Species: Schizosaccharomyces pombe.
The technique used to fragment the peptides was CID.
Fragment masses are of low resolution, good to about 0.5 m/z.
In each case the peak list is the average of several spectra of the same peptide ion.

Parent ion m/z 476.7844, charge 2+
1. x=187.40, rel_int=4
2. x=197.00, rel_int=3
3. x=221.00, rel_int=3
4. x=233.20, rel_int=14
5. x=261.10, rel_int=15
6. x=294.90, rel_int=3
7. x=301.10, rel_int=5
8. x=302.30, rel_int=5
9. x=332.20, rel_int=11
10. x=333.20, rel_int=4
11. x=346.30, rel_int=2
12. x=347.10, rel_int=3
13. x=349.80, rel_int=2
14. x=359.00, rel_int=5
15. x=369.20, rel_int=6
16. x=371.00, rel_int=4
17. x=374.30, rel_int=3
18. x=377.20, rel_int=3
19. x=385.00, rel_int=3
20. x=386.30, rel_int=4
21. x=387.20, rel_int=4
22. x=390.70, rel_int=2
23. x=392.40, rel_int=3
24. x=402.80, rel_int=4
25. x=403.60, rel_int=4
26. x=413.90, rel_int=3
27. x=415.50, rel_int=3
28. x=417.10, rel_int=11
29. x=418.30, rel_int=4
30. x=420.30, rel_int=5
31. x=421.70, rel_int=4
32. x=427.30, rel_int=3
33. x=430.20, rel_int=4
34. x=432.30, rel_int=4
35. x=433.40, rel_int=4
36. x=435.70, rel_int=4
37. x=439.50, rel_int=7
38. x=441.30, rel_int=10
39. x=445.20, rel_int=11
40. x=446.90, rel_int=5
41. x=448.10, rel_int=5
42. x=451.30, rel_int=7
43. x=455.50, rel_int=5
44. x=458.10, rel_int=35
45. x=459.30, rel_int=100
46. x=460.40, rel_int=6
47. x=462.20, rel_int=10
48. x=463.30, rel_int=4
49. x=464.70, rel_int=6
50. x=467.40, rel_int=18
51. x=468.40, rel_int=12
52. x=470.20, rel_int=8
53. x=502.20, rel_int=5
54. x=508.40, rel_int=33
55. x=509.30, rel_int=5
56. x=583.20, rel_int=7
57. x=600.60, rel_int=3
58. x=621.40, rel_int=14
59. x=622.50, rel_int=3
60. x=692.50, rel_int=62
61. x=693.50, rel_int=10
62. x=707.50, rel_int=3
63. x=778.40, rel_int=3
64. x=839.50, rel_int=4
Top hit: IFALGYLR
How sure: 0.99
Modifications: none
Chemical formula: C47H73N11O10
Calculated monoisotopic mass: 951.5542 Da
Intensity explained: 35%
Bonds covered: 6 of 7
From protein: Probable sterol O-acyltransferase 2 (are2, Q9UU82)
Ion assignments:
y6 692.50
y4 508.40
b2 261.10
a2 233.20
y5 621.40
b3 332.20
b4 445.20
y6 13C 693.50
y3 451.30
b5 502.20
y4 13C 509.30
y7 839.50
y5 13C 622.50
b4-H2O 427.30
b7 778.40